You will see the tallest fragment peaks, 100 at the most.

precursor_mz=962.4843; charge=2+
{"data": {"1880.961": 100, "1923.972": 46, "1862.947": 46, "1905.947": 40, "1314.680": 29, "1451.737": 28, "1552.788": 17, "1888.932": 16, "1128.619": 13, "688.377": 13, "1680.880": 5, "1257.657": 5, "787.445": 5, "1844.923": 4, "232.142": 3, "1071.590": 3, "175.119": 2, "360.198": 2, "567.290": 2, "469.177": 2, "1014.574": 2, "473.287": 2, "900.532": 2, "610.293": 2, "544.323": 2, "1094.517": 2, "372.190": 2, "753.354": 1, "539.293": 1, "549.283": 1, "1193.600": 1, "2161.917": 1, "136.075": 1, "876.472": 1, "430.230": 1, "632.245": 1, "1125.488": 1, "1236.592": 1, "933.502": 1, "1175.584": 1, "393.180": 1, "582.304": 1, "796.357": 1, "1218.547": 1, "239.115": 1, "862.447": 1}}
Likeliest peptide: [+43.0058]-EAKTHGEGGNLVGSALQGR (confidence 0.65); else EAK[+43.0058]THGEGGNLVGSALQGR (confidence 0.25)
Positional isomers that this scan does not fully resolve.
From protein: Orotate phosphoribosyltransferase (pyrE, A0A4Q2E6J4); Neutral mass: 1922.954 Da
Annotated peaks for the leading candidate: 1923.972 -> prec, 1314.680 -> y14, 1552.788 -> y16, 1128.619 -> y12, 688.377 -> y7, 1680.880 -> y17, 1257.657 -> y13, 787.445 -> y8, 232.142 -> y2, 1071.590 -> y11, 175.119 -> y1, 360.198 -> y3, 1014.574 -> y10, 473.287 -> y4, 900.532 -> y9, 610.293 -> b5, 544.323 -> y5, 372.190 -> b3, 876.472 -> y18^2+, 1236.592 -> b12, 582.304 -> a5, 796.357 -> b7

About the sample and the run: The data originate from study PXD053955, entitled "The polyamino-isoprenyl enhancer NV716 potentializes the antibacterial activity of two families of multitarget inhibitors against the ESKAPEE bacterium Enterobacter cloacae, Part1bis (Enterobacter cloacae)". Organism: Enterobacter cloacae. Experimental condition: strain: ATCC 23355; material: cell lysate; extract: streptavidin enrichment of click-labelled proteins. Proteins were subjected to digestion with trypsin. For these measurements the instrument was Q Exactive Plus. The software merged each recognised isotope cluster into one peak at charge 1.